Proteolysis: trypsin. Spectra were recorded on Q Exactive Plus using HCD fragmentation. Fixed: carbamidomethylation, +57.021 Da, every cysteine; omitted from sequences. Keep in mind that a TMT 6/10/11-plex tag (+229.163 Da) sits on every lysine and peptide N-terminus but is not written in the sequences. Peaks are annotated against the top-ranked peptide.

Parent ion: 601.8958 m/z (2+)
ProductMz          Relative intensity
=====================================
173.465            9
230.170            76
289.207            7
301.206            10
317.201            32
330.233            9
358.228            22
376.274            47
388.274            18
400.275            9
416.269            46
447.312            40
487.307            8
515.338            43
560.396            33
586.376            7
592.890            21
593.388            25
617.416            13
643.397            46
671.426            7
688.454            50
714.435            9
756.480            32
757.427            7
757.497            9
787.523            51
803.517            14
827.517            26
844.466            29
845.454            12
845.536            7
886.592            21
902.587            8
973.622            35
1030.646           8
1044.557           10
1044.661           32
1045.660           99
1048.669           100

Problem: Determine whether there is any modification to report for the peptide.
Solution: Nope.

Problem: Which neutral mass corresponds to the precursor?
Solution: Computed: 1201.777 Da. Method: (m/z − 1.00728) × 2.

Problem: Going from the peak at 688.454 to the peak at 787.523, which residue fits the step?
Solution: Difference 99.069, in line with valine (V) (residue mass 99.068).

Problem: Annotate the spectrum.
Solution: y1 = 376.274; y2 = 447.312; y3 = 560.396; y4 = 688.454; y5 = 787.523; y6 = 886.592; b1 = 317.201; b2 = 416.269; b3 = 515.338; b4 = 643.397; b5 = 756.480; b6 = 827.517; y4-NH3 = 671.426; a1 = 289.207; a2 = 388.274; precursor-H2O++ = 592.890; precursor-NH3++ = 593.388; whole tag = 230.170

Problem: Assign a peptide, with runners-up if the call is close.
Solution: {"SVVQLAK": "99%"}

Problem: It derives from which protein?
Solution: Branched-chain-amino-acid aminotransferase (CTHT_0062930, G0SE93, Chaetomium thermophilum), residues 316 to 322.

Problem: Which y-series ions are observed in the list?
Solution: y1, y2, y3, y4, y5 and y6.

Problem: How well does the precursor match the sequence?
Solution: Theoretical m/z 601.8973; mass error -2.5 ppm.